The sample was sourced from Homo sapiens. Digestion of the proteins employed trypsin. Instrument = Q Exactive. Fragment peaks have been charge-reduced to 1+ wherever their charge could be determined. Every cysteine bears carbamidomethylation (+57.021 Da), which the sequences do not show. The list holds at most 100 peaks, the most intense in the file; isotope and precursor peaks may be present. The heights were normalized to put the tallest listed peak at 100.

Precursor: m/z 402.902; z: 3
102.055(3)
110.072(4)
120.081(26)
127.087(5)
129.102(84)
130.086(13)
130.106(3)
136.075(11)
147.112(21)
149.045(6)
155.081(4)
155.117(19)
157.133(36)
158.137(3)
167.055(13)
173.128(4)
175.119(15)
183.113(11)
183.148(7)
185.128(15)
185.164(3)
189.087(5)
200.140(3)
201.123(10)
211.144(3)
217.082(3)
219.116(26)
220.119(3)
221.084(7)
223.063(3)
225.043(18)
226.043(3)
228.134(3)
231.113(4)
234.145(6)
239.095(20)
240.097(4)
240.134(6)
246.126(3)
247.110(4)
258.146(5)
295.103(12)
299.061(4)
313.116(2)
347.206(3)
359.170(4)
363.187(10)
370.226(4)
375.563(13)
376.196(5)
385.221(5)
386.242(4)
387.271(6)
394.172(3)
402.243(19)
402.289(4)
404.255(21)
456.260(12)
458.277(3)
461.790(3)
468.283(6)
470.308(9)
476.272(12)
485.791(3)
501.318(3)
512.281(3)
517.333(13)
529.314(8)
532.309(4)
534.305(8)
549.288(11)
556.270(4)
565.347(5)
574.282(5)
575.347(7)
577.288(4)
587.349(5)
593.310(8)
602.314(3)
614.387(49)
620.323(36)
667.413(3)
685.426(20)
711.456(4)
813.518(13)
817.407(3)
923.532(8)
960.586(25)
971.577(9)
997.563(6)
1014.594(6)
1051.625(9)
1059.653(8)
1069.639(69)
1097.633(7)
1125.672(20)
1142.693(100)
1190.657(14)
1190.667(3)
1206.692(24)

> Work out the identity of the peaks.
147.112 is y1, 517.333 is y4, 614.387 is y5, 685.426 is y6, 813.518 is y7, 960.586 is y8, 1059.653 is y9, 247.110 is b2, 593.310 is b5, 129.102 is y1-H2O, 130.086 is y1-NH3, 258.146 is y2-H2O, 386.242 is y3-H2O, 667.413 is y6-H2O, 183.113 is b2-CH4SO, 458.277 is b4-CH4SO, 529.314 is b5-CH4SO, 219.116 is a2, 1206.692 is precursor, 347.206 is int. FKA, 468.283 is int. PIKE, 102.055 is imm(E), 120.081 is imm(F), 130.106 is y1-H2O M+1, 220.119 is a2 M+1

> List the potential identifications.
M(ox)VFKAPIKEK
Assignment confidence: very high, 99%

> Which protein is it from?
Coronin-2B (CORO2B, Q9UQ03), residues 407 to 416.